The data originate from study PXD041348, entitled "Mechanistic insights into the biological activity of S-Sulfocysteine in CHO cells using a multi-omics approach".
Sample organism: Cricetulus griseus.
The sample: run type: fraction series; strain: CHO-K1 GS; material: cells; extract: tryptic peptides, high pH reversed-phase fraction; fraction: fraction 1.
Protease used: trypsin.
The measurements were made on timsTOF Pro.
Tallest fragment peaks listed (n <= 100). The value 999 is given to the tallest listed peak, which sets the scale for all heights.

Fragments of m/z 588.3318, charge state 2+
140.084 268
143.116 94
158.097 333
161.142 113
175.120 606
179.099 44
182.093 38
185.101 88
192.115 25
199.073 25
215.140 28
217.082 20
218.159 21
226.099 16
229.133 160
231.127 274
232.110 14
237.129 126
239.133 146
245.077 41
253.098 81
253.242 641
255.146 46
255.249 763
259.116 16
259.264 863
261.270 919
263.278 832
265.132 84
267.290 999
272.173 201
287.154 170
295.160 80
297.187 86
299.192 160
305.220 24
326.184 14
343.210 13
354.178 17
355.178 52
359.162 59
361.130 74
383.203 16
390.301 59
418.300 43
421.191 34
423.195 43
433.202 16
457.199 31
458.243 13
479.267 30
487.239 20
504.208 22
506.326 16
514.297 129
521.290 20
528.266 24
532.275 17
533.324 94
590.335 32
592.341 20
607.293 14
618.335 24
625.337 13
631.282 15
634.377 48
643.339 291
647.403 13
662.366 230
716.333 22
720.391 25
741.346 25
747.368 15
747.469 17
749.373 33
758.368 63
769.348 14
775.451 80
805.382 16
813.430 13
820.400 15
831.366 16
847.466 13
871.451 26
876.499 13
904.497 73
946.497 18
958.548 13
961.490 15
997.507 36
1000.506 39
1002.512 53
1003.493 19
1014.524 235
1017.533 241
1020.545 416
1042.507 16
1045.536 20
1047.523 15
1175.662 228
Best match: (+304.21)-IDELEPR (99%)
PTMs: a TMTpro tag on the N-terminus; Molecular formula: C45[13C]7H87N11[15N]2O17; Theoretical neutral mass: 1174.6518 Da; Error: -2.4 ppm; Intensity explained: 19%; Backbone bonds with an ion: 6 of 6; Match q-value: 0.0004
Fragment annotation: 175.120 -> y1, 272.173 -> y2, 514.297 -> y4, 643.339 -> y5, 758.368 -> y6, 418.300 -> b1, 533.324 -> b2, 662.366 -> b3, 775.451 -> b4, 904.497 -> b5, 255.146 -> y2-NH3, 383.203 -> y3-H2O, 625.337 -> y5-H2O, 741.346 -> y6-NH3, 390.301 -> a1, 634.377 -> a3, 876.499 -> a5, 1175.662 -> prec